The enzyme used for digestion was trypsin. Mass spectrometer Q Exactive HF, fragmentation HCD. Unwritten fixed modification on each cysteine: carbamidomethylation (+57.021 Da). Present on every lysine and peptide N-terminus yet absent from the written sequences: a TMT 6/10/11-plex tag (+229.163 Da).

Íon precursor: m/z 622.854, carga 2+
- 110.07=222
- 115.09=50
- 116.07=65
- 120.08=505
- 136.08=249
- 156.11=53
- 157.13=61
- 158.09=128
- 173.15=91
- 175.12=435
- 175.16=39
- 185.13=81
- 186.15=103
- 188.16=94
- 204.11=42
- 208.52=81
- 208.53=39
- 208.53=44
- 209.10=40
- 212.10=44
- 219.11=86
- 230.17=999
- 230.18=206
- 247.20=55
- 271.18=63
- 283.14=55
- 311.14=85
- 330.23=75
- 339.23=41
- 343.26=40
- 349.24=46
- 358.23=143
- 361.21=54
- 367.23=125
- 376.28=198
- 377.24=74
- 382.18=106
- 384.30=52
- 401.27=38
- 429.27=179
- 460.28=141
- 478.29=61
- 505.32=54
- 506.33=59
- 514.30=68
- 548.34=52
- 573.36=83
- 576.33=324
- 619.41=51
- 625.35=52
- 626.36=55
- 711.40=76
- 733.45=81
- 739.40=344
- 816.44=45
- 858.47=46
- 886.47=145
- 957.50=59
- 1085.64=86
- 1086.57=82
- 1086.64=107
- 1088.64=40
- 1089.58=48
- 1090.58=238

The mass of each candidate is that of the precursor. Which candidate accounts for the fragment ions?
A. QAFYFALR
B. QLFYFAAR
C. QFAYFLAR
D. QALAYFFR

A: QAFYFALR. Matching b and y ions: 8 for A, 2 for B, 5 for C and 4 for D.

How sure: 0.99
Peak assignments:
tag ion: 230.17
F immonium: 120.08
y1: 175.12
b4: 739.40
b3: 576.33
Y immonium: 136.08
b2: 429.27
b5: 886.47
b1: 358.23
y1-NH3: 158.09
internal AFY: 382.18
a4: 711.40
a1: 330.23
y2-NH3: 271.18
b6: 957.50
a3: 548.34
a5: 858.47
y6: 816.44
a2: 401.27